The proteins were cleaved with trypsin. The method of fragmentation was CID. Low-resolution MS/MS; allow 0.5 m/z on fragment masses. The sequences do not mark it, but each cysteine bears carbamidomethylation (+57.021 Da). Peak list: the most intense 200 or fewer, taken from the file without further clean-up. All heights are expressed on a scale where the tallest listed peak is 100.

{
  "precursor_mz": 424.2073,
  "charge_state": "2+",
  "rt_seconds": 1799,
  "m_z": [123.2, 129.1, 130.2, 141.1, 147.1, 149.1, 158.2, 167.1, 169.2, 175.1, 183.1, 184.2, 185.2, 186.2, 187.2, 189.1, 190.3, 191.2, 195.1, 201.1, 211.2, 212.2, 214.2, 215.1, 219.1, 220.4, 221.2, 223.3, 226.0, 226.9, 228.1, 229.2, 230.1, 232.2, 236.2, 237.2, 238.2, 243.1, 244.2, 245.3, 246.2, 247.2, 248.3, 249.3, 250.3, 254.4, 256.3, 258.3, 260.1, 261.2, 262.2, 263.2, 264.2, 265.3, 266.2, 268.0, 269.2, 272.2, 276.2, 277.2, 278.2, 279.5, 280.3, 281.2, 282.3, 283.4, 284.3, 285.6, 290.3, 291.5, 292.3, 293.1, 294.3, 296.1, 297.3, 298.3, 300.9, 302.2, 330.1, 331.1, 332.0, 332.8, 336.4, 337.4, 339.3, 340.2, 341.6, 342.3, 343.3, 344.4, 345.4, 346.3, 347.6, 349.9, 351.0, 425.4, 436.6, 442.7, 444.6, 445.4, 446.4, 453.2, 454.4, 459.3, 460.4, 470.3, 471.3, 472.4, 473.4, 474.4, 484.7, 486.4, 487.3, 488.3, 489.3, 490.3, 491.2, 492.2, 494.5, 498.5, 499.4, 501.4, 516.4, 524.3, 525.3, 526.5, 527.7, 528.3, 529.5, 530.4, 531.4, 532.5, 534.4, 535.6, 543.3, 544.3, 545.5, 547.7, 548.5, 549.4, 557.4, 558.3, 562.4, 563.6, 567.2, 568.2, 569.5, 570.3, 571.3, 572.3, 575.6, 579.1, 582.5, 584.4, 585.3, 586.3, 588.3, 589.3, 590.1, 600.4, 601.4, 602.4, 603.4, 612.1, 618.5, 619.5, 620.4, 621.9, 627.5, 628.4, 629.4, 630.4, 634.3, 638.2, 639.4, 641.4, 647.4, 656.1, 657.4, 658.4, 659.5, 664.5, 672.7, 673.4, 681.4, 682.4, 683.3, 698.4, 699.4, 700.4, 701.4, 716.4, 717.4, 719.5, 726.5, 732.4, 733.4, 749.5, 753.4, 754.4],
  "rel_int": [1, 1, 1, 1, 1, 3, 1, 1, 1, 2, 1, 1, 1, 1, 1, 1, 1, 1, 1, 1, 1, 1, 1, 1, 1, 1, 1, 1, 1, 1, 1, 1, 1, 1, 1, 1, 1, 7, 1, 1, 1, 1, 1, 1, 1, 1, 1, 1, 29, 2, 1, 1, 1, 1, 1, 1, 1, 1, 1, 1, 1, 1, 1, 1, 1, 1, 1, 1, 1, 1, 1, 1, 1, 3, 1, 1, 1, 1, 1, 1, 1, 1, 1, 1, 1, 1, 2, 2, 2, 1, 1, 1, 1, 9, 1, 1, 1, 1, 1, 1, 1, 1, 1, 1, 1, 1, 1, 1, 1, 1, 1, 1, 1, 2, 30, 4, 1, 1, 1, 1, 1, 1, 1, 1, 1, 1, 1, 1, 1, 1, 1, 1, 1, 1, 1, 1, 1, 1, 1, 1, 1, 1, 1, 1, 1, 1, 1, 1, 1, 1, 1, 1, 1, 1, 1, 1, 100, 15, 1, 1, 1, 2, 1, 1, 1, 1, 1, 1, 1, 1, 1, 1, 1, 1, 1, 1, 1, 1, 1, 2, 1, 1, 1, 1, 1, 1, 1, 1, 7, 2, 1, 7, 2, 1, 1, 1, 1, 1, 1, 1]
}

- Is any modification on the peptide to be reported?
  No, there is none to report.

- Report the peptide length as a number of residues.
  7 residues in total.

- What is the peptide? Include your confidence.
  MQVENAR (0.99)

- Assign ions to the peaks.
  y5 588.3, y4 489.3, b2 260.1, y5 isotope 589.3, y6-H2O²⁺ 349.9, y6-NH3 699.4, y6 716.4, b2-NH3 243.1, y4 isotope 490.3, b4 488.3, y6-NH3 isotope 700.4, y6 isotope 717.4